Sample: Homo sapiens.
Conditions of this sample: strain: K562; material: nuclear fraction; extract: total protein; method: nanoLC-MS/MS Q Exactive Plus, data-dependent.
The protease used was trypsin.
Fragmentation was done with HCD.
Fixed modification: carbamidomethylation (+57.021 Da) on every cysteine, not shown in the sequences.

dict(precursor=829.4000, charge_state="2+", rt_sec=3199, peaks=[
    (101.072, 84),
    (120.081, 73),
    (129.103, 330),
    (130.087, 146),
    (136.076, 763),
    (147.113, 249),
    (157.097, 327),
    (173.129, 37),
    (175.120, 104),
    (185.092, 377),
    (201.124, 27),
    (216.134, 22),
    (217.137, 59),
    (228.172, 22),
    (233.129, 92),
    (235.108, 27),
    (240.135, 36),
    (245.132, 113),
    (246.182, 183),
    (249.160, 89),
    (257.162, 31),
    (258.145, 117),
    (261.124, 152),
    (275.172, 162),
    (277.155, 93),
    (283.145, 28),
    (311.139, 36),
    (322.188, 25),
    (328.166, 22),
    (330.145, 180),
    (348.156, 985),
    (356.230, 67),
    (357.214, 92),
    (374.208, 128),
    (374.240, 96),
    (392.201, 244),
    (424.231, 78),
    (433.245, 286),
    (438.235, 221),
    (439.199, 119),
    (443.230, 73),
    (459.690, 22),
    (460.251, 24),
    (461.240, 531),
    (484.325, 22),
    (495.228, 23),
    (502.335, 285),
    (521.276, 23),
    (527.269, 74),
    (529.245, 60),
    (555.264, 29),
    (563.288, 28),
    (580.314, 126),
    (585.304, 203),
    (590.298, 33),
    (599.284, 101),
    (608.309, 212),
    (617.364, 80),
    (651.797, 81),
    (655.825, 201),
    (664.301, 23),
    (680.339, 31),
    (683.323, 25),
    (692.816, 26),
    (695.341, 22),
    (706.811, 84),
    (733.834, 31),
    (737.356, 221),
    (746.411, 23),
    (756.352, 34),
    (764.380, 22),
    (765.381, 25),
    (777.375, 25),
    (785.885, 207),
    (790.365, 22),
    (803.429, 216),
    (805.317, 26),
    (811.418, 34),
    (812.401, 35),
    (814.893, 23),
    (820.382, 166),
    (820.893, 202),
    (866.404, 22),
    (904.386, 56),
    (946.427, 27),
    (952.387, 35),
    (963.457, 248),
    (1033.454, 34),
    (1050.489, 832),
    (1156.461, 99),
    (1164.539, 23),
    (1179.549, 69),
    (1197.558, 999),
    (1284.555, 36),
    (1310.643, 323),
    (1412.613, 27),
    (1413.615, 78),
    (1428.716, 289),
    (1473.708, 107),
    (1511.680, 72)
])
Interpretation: SPYLFSCGEDKQVK [firm]
Calculated monoisotopic mass: 1656.7818 Da
Mass error: +2.2 ppm
Cleavages seen: 13 of 13
Species: Homo sapiens
Measured neutral mass: 1656.785 Da
Order not fixed by the main ion series: none
Annotated peaks:
- 101.072: Imm-Q
- 120.081: Imm-F
- 129.103: y1-H2O
- 130.087: y1-NH3
- 136.076: Imm-Y
- 147.113: y1
- 157.097: a2
- 185.092: b2
- 228.172: y2-H2O
- 233.129: int PY-CO
- 235.108: int FS
- 246.182: y2
- 249.160: int YL-CO
- 257.162: int KQ
- 261.124: int PY
- 277.155: int YL
- 330.145: b3-H2O
- 348.156: b3
- 356.230: y3-H2O
- 357.214: y3-NH3
- 374.208: int PYL
- 374.240: y3
- 433.245: a4
- 443.230: b4-H2O
- 461.240: b4
- 484.325: y4-H2O
- 502.335: y4
- 521.276: int PYLF
- 580.314: a5
- 590.298: b5-H2O
- 599.284: y10 2+
- 608.309: b5
- 617.364: y5
- 655.825: y11 2+
- 695.341: b6
- 706.811: b12 2+
- 737.356: y12 2+
- 746.411: y6
- 756.352: b13 2+
- 777.375: y13-NH3 2+
- 785.885: y13 2+
- 803.429: y7
- 820.893: precursor-NH3 2+
- 946.427: y8-NH3
- 963.457: y8
- 1033.454: y9-NH3
- 1050.489: y9
- 1156.461: b10
- 1179.549: y10-H2O
- 1197.558: y10
- 1284.555: b11
- 1310.643: y11
- 1412.613: b12
- 1473.708: y12
- 1511.680: b13